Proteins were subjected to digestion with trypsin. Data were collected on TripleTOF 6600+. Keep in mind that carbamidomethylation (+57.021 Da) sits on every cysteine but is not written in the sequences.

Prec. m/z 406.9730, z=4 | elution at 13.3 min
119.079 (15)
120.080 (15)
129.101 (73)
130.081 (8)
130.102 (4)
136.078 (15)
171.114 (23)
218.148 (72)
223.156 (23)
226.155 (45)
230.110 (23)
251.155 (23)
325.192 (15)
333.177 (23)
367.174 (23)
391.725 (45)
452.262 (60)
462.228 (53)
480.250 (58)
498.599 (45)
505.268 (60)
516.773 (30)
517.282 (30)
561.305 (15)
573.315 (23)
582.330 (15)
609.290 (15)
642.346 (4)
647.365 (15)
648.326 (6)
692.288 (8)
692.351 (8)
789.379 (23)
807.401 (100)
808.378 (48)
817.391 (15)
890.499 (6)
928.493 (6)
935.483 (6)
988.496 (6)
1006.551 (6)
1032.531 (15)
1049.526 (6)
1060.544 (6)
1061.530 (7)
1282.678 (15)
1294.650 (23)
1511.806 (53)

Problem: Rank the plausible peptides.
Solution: LTQHIPKPTFEDAK (secure, 99%)

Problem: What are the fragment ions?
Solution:
mz,ion
218.15,y2
333.18,y3
462.23,y4
609.29,y5
807.40,y7
935.48,y8
1032.53,y9
516.77,y9^2
573.32,y10^2
1282.68,y11
1511.81,y13
480.25,b4
582.33,b10^2
129.10,y1-H2O
789.38,y7-H2O
325.19,b3-H2O
452.26,a4
226.16,internal PK
367.17,internal TQH
120.08,F immonium